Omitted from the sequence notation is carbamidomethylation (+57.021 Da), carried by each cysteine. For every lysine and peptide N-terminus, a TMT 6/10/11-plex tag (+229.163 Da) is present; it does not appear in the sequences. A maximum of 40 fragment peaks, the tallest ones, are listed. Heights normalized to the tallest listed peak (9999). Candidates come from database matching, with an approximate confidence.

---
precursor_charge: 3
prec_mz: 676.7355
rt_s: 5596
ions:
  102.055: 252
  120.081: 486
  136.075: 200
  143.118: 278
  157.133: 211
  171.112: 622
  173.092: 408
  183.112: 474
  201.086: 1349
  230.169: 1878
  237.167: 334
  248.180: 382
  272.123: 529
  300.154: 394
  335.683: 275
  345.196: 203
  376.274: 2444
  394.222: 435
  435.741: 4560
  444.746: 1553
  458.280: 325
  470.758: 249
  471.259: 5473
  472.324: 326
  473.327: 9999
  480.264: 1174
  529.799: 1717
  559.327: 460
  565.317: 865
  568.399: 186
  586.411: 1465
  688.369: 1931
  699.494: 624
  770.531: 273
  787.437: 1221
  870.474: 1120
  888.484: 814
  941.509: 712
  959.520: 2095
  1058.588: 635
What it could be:
* DITEVTAVAEAILPK	0.99
Modified residues: only the fixed ones
Calculated mass: 2027.1920 Da
Error: -3.6 ppm
Intensity explained: 62%
Bonds covered: 13 of 14
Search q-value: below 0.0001
Order taken from the database: A9-E10
Interpreted peaks:
* 376.274 = y1
* 473.327 = y2
* 237.167 = y2(2+)
* 586.411 = y3
* 699.494 = y4
* 770.531 = y5
* 345.196 = b1
* 458.280 = b2
* 559.327 = b3
* 688.369 = b4
* 787.437 = b5
* 888.484 = b6
* 959.520 = b7
* 1058.588 = b8
* 568.399 = y3-H2O
* 870.474 = b6-H2O
* 941.509 = b7-H2O
* 143.118 = AV-CO internal
* 171.112 = AV internal
* 173.092 = TA internal
* 201.086 = AE internal
* 272.123 = AEA internal
* 300.154 = VAE internal
* 102.055 = imm E
* 230.169 = intact tag

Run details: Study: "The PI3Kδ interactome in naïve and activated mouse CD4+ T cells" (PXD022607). The biological material was derived from Mus musculus. enzyme=trypsin. Fragmentation was carried out by HCD, with Q Exactive Plus as the instrument.